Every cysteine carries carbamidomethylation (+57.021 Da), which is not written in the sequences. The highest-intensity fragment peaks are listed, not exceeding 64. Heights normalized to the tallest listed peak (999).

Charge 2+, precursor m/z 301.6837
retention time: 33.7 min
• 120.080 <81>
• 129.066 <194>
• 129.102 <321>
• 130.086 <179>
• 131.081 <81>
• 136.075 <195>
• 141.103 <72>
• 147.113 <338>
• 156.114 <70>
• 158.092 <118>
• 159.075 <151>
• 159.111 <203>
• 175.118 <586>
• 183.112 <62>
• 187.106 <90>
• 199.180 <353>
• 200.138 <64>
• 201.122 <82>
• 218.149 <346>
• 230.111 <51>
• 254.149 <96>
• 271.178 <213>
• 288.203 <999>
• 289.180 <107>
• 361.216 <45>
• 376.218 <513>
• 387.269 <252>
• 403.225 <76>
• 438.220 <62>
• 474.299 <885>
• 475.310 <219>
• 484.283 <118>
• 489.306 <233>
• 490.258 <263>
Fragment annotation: y1 = 147.113 | y2 = 218.149 | y5 = 403.225 | b2 = 200.138 | b3 = 271.178 | y1-H2O = 129.102 | y1-NH3 = 130.086 | y2-NH3 = 201.122 | b2-NH3 = 183.112 | b3-NH3 = 254.149
Rank 1: KAAGGAK
Estimated probability: 0.65
Next best: KAAGAGK 0.15
The fragments do not clearly separate these candidates.
Neutral mass: 601.353 Da

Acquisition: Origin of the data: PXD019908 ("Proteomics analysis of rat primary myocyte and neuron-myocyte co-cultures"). Sample origin: Rattus norvegicus. Proteolysis: trypsin. The peptides were measured on Q Exactive.